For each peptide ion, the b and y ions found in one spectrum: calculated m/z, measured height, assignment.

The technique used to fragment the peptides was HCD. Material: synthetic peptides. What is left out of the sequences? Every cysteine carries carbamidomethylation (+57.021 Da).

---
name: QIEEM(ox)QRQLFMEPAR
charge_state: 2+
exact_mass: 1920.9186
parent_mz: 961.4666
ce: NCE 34
data:
- [175.119, 494, "y_1"]
- [242.150, 98, "b_2"]
- [343.209, 1000, "y_3"]
- [472.251, 111, "y_4"]
- [500.235, 77, "b_4"]
- [711.853, 142, "y_11^2+"]
- [776.374, 146, "y_12^2+"]
- [1275.663, 369, "y_10"]

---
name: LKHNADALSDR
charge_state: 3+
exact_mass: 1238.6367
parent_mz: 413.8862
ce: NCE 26
data:
- [175.119, 216, "y_1"]
- [189.093, 18, "y_3^2+"]
- [242.186, 27, "b_2"]
- [245.635, 86, "y_4^2+"]
- [247.148, 25, "b_4^2+"]
- [281.153, 15, "y_5^2+"]
- [282.666, 91, "b_5^2+"]
- [290.146, 64, "y_2"]
- [338.667, 2, "y_6^2+"]
- [340.180, 367, "b_6^2+"]
- [375.698, 260, "b_7^2+"]
- [377.178, 1000, "y_3"]
- [379.245, 17, "b_3"]
- [432.240, 152, "b_8^2+"]
- [475.756, 13, "b_9^2+"]
- [490.262, 444, "y_4"]
- [493.288, 22, "b_4"]
- [499.736, 135, "y_9^2+"]
- [533.270, 53, "b_10^2+"]
- [561.299, 335, "y_5"]
- [563.784, 150, "y_10^2+"]
- [676.326, 168, "y_6"]
- [679.352, 62, "b_6"]
- [747.363, 19, "y_7"]
- [750.389, 172, "b_7"]
- [861.406, 23, "y_8"]
- [863.473, 6, "b_8"]

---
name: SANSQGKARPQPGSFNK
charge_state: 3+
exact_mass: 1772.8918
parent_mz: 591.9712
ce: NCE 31
data:
- [131.081, 484, "y_2^2+"]
- [147.113, 236, "y_1"]
- [159.076, 1000, "b_2"]
- [261.156, 178, "y_2"]
- [273.119, 138, "b_3"]
- [360.151, 193, "b_4"]
- [450.736, 102, "b_9^2+"]
- [488.210, 83, "b_5"]
- [515.775, 91, "y_9^2+"]
- [551.294, 235, "y_10^2+"]
- [563.292, 429, "b_11^2+"]
- [615.341, 232, "y_11^2+"]
- [643.852, 842, "y_12^2+"]
- [649.330, 172, "y_6"]
- [683.845, 134, "b_14^2+"]
- [707.881, 378, "y_13^2+"]
- [744.363, 334, "b_8"]
- [751.397, 666, "y_14^2+"]
- [757.379, 290, "b_15^2+"]
- [808.419, 930, "y_15^2+"]
- [814.400, 530, "b_16^2+"]
- [874.442, 145, "y_8"]